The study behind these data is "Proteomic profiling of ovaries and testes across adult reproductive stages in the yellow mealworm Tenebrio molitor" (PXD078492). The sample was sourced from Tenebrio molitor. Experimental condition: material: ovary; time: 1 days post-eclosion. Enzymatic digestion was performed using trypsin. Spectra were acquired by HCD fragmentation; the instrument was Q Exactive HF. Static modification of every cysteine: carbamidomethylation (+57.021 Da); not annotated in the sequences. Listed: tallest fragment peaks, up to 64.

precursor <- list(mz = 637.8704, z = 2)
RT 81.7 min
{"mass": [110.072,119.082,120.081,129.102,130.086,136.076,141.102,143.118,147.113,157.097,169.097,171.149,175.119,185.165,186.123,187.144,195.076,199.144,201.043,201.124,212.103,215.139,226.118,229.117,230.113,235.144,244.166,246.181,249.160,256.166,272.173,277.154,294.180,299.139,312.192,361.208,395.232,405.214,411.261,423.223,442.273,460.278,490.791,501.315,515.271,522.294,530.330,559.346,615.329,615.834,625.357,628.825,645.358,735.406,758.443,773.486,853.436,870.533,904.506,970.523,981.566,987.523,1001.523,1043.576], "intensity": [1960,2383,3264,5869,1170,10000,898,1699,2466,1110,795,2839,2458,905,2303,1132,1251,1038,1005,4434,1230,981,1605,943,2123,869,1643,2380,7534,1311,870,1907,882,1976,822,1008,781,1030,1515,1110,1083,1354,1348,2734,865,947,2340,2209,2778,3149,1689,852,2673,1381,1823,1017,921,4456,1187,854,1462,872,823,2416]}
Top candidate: YIQPTIVVDVK
How sure: 0.99
Modifications: none | Molecular formula: C60H99N13O17 | Precursor mass error: -1.5 ppm | Bond coverage: 8 of 10 | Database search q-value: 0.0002 | From protein: Aldehyde dehydrogenase (GEV33_008503, A0A8J6HGH9) | Species: Tenebrio molitor
Ion assignments: 147.113: y1, 246.181: y2, 361.208: y3, 460.278: y4, 559.346: y5, 773.486: y7, 870.533: y8, 277.154: b2, 405.214: b3, 129.102: y1-H2O, 130.086: y1-NH3, 981.566: y9-NH3, 490.791: y9-H2O++, 249.160: a2, 294.180: int(PTI-H2O), 312.192: int(PTI), 411.261: int(PTIV), 625.357: int(PTIVVD), 136.076: imm Y